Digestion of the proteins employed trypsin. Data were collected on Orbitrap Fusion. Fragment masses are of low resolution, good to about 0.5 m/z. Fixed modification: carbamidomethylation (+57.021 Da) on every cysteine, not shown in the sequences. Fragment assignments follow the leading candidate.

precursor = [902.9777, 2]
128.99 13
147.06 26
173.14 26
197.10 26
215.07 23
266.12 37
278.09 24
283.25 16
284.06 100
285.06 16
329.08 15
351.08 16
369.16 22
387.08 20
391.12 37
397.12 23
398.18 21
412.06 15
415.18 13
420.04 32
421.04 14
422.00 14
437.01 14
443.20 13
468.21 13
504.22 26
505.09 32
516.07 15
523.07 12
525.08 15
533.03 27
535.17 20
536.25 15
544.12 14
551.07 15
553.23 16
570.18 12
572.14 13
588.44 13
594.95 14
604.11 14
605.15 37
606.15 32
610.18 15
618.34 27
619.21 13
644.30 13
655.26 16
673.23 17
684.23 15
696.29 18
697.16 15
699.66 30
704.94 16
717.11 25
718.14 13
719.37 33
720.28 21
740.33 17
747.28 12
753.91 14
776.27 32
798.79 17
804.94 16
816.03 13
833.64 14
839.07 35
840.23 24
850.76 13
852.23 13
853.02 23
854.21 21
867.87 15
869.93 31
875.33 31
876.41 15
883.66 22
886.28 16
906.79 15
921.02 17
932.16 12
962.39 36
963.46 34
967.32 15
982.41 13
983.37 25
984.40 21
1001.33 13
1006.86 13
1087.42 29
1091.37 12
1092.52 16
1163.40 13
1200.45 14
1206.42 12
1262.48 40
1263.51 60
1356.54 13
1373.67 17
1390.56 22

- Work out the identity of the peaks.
  - 284.06: b3-18
- 1262.48: y12
- 391.12: y3
- 962.39: y9
- 719.37: y6
- 875.33: y8
- 618.34: y5
- 197.10: b2-18
- 147.06: y1
- 504.22: y4
- 278.09: y2
- 215.07: b2
- 397.12: b4-18
- 1390.56: y13
- 387.08: a4
- 696.29: b7-18
- 525.08: b5-18
- 876.41: y8 iso1
- 128.99: y1-18
- 415.18: b4
- 619.21: y5 iso1
- 1091.37: y10

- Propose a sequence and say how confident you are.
  LTSIQGNESGVTNILMK - 99%

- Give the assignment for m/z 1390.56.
  The ion at m/z 1390.56 is y13, corresponding to the last 13 residues (QGNESGVTNILMK), charge 1+.

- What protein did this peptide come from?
  Thioredoxin-disulfide reductase (Tery_1699, Q114W0), residues 203 to 219.

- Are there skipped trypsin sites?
  Missed cleavages: none.

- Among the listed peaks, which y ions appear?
  y1, y2, y3, y4, y5, y6, y8, y9, y10, y12 and y13.